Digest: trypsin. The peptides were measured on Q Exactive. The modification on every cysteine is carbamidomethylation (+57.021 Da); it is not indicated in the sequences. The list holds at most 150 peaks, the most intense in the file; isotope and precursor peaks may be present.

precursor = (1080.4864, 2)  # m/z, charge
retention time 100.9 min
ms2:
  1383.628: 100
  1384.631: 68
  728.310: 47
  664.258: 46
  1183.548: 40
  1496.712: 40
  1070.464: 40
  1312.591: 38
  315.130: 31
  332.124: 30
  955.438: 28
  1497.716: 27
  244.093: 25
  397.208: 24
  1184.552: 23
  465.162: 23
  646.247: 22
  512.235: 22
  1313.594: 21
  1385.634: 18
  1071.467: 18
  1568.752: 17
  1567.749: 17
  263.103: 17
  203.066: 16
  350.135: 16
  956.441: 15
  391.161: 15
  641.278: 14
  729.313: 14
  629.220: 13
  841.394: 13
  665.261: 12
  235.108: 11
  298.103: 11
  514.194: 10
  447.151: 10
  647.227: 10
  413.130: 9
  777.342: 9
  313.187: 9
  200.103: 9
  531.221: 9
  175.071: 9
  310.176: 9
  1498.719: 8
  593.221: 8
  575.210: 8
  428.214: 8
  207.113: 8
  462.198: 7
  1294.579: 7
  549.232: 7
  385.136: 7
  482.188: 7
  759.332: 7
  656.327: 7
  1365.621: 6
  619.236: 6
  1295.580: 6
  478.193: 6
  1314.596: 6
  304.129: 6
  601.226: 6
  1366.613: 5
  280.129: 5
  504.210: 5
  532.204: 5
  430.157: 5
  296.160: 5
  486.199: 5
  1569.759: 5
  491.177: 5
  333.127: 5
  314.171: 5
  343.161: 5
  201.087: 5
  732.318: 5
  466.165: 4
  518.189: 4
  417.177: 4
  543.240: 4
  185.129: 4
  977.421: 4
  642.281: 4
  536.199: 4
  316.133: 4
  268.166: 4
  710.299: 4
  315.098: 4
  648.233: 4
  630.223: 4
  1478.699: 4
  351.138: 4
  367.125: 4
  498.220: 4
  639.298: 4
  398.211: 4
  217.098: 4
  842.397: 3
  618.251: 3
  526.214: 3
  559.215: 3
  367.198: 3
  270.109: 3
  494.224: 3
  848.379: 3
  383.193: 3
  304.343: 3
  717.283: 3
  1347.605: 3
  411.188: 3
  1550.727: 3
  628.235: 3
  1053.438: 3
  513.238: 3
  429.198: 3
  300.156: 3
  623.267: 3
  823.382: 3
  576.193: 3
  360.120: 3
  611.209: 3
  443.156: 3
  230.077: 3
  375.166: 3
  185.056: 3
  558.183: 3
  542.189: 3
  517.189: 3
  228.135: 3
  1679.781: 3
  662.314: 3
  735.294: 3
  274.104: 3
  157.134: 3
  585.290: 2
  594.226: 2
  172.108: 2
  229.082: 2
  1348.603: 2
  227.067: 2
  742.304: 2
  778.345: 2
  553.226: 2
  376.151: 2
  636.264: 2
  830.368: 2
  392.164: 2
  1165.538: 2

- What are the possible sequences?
  DSFDQAIAELDNLSEDSYK [secure]

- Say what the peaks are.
  1383.63 (y12); 1384.63 (y12 iso1); 728.31 (y6); 664.26 (b6); 1183.55 (y10); 1496.71 (y13); 1070.46 (y9); 1312.59 (y11); 315.13 (int. DQA); 332.12 (b3-H2O); 955.44 (y8); 1497.72 (y13 iso1); 244.09 (int. DQ); 397.21 (y3); 1184.55 (y10 iso1); 465.16 (b4); 646.25 (b6-H2O); 512.24 (y4); 1313.59 (y11 iso1); 1385.63 (y12 iso2); 1071.47 (y9 iso1); 1568.75 (y14 iso1); 1567.75 (y14); 263.10 (int. FD); 203.07 (b2); 350.14 (b3); 956.44 (y8 iso1); 391.16 (int. FDQ); 641.28 (y5); 729.31 (y6 iso1); 841.39 (y7); 665.26 (b6 iso1); 235.11 (int. SF); 447.15 (b4-H2O); 647.23 (b6-NH3); 777.34 (b7); 313.19 (int. QAI); 200.10 (int. QA); 175.07 (a2); 310.18 (y2); 1498.72 (y13 iso2); 593.22 (b5); 575.21 (b5-H2O); 428.21 (int. DQAI); 207.11 (int. SF-CO); 462.20 (int. FDQA); 1294.58 (y11-H2O); 759.33 (b7-H2O); 1365.62 (y12-H2O); 1295.58 (y11-H2O iso1); 478.19 (int. SFDQ); 1314.60 (y11 iso2); 1366.61 (y12-H2O iso1); 296.16 (int. IAE-H2O); 1569.76 (y14 iso2); 333.13 (b3-H2O iso1); 314.17 (int. IAE); 343.16 (int. LDN); 201.09 (int. AE); 466.17 (b4 iso1); 185.13 (int. AI); 977.42 (b9); 642.28 (y5 iso1); 316.13 (int. DQA iso1); 710.30 (y6-H2O); 648.23 (b6-NH3 iso1); 1478.70 (y13-H2O); 351.14 (b3 iso1); 398.21 (y3 iso1); 217.10 (int. SF-H2O); 842.40 (y7 iso1); 494.22 (y4-H2O); 848.38 (b8); 1550.73 (y14-NH3); 1053.44 (y9-NH3); 513.24 (y4 iso1); 429.20 (int. AELD); 623.27 (y5-H2O); 823.38 (y7-H2O); 576.19 (b5-NH3); 230.08 (int. DN); 185.06 (b2-H2O); 228.14 (int. NL); 157.13 (int. AI-CO); 594.23 (b5 iso1); 172.11 (int. QA-CO); 778.35 (b7 iso1); 636.26 (a6); 830.37 (b8-H2O); 392.16 (int. FDQ iso1); 1165.54 (y10-H2O)

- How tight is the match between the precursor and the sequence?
  Expected m/z 1080.4844; deviation +1.9 ppm.

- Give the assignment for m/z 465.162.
  The ion b4 gives the peak at m/z 465.162; it corresponds to the first 4 residues (DSFD), charge 1+.